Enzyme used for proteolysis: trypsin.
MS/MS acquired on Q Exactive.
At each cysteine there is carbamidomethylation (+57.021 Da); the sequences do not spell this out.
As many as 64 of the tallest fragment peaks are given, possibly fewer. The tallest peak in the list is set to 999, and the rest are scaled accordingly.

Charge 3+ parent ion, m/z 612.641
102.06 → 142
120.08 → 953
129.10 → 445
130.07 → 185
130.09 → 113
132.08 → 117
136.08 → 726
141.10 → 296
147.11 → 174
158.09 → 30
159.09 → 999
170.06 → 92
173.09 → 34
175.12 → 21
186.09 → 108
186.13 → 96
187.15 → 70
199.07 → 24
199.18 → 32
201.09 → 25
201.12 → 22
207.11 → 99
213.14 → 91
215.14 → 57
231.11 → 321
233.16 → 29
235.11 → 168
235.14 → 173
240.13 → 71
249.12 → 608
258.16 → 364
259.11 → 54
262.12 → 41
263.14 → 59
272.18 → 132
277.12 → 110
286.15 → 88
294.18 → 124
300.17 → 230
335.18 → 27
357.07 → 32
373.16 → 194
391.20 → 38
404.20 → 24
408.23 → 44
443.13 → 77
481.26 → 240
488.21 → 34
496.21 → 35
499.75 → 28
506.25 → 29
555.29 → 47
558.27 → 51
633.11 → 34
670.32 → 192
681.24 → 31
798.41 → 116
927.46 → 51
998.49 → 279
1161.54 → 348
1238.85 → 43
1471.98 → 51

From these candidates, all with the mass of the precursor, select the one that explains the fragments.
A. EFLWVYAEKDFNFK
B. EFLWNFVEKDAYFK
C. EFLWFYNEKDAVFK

Candidate A. Matched b and y fragment ions: 10 for A, 3 for B and 3 for C.

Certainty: 99%
Ions assigned:
ion	m/z
a1	102.06
Imm-F	120.08
y1-H2O	129.10
y1-NH3	130.09
Imm-Y	136.08
y1	147.11
Imm-W	159.09
internal AE-CO	173.09
internal AE	201.09
internal YA-CO	207.11
internal YA	235.11
internal VY-CO	235.14
a2	249.12
internal WV-CO	258.16
b2-H2O	259.11
internal FN	262.12
internal VY	263.14
internal LW-CO	272.18
b2	277.12
internal WV	286.15
y2	294.18
internal LW	300.17
y3-NH3	391.20
y3	408.23
y8^2	499.75
y4	555.29
b4-H2O	558.27
y5	670.32
y6	798.41
y7	927.46
y8	998.49